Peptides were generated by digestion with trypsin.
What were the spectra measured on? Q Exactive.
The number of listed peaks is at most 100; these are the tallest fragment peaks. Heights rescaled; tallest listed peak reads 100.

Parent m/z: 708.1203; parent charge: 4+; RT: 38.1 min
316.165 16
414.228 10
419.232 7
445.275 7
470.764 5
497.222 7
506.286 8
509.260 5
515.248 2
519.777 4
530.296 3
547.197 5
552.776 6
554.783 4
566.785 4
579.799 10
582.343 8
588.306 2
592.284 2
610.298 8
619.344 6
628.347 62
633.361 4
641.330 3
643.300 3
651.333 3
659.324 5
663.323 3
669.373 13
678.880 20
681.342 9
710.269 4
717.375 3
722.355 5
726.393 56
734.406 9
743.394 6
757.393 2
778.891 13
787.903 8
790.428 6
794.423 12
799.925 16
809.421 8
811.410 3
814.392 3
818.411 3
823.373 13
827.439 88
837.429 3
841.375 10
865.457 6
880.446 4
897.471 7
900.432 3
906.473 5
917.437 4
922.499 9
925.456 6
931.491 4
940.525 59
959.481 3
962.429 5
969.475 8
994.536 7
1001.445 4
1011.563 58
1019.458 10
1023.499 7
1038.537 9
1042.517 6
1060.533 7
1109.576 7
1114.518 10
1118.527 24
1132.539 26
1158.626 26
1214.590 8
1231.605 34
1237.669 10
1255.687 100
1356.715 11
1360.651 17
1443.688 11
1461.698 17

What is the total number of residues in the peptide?
A total of 25 residues.

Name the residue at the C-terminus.
K, that is, lysine.

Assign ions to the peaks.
[(316.165, "int. PFA"), (414.228, "y8(2+)"), (419.232, "y12(3+)"), (445.275, "y4"), (470.764, "y9(2+)"), (506.286, "y10(2+)"), (515.248, "b5"), (582.343, "y5"), (619.344, "y12-18(2+)"), (628.347, "y12(2+)"), (669.373, "y6"), (678.880, "y13(2+)"), (726.393, "y7"), (743.394, "y14(2+)"), (778.891, "b13-18(2+)"), (787.903, "b13(2+)"), (799.925, "y15(2+)"), (809.421, "y8-18"), (823.373, "b7-18"), (827.439, "y8"), (841.375, "b7"), (940.525, "y9"), (969.475, "b8"), (994.536, "y10-17"), (1011.563, "y10"), (1114.518, "b9-18"), (1132.539, "b9"), (1158.626, "y11"), (1214.590, "b10-17"), (1231.605, "b10"), (1237.669, "y12-18"), (1255.687, "y12"), (1356.715, "y13")]

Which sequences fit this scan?
IGDQTYYKYVLETPFALTGSHNLAK
Confidence: very strong

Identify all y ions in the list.
y4, y5, y6, y7, y8, y9, y10, y11, y12, y13, y14 and y15.

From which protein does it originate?
PsbP domain-containing protein 6, chloroplastic (PPD6, Q9LXX5), residues 202 to 226.

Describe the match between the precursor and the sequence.
theoretical_mz=708.1169; error=+4.8 ppm.

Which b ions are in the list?
b5, b7, b8, b9, b10 and b13.